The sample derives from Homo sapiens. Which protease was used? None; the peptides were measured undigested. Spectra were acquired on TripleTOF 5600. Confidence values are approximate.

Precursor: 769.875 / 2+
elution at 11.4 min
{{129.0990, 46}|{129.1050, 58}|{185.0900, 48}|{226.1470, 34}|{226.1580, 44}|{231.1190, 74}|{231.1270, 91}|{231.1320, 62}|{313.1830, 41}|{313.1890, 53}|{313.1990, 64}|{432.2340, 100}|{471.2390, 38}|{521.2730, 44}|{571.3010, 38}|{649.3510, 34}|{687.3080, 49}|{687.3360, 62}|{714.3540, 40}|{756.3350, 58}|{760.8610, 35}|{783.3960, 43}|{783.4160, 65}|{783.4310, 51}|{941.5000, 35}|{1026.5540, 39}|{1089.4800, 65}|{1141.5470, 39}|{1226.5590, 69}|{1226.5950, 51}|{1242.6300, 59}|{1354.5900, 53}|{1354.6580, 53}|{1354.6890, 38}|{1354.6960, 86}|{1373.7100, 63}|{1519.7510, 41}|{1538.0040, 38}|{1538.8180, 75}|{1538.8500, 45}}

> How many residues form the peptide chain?
13 amino acid residues.

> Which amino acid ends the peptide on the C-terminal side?
Residue: phenylalanine (F).

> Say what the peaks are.
y6 756.34
y9 1089.48
y10 1226.56
y11 1354.66
b2 185.09
b3 313.19
b5 521.27
b7 783.42
b9 1026.55
b10 1141.55
b10 2+ 571.30
b11 1242.63
b12 1373.71
b12 2+ 687.34
b4-H2O 432.23
precursor-H2O 2+ 760.86
int HAYV 471.24

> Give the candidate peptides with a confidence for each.
SPKHAYVKDDTMF - 99%

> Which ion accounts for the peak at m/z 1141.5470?
The ion at m/z 1141.5470 is b10, corresponding to the first 10 residues (SPKHAYVKDD), charge 1+.